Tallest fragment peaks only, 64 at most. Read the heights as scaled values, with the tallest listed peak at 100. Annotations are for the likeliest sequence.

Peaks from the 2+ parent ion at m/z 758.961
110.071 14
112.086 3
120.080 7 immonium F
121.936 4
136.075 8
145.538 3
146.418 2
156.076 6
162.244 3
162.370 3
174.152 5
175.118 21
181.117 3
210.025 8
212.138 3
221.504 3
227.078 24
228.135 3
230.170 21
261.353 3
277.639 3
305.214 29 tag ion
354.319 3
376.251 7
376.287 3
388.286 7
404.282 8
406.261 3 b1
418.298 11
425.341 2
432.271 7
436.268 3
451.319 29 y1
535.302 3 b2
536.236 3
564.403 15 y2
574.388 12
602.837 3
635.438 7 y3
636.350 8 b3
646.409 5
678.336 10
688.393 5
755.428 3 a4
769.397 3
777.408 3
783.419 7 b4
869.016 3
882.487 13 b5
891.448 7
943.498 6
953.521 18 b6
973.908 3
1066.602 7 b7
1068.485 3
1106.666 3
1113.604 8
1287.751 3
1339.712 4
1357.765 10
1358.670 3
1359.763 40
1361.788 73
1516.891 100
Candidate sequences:
1. (tmtpro)-TETFVAIK(tmtpro) [90%]
PTMs: a TMTpro tag on the N-terminus and a TMTpro tag on K8
Chemical formula: C58[13C]14H119N11[15N]4O19
Calculated mass: 1515.9158 Da
Intensity explained: 23%
Bonds covered: 7 of 7
Measured neutral mass: 1515.907 Da
Order not fixed by the main ion series: none

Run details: Proteins were cut into peptides with trypsin. Instrument = Orbitrap Exploris 480. Fragment m/z values are singly charged equivalents where a charge could be assigned, and as recorded otherwise.